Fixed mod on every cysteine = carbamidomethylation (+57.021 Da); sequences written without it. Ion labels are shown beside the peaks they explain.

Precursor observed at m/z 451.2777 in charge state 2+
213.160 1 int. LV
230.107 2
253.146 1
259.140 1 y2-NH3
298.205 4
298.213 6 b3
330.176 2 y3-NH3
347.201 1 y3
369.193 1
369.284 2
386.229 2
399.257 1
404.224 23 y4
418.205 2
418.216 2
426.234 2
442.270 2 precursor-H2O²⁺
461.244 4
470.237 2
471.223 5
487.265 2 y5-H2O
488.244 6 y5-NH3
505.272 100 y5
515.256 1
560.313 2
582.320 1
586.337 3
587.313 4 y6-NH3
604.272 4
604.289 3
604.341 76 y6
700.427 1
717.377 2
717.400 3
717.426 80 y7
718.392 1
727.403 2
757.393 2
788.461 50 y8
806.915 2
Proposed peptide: IALVTGATR [0.99]
Modifications: none | Elemental formula: C39H72N12O12 | Calculated monoisotopic mass: 900.5393 Da | Matched intensity: 86% | Bond coverage: 6 of 8 | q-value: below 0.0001 | Protein: Short chain dehydrogenase (CCNA_01728, A0A0H3C836) | Protein positions: 13-21 | Species: Caulobacter vibrioides | Stretches of unproven order: A7-R9

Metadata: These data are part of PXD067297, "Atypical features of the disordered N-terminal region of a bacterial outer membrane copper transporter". The material is from Caulobacter vibrioides NA1000. Sample conditions: strain: NA1000; medium: PYE. Digestion protease: trypsin. Measurements were performed with timsTOF Pro as the instrument.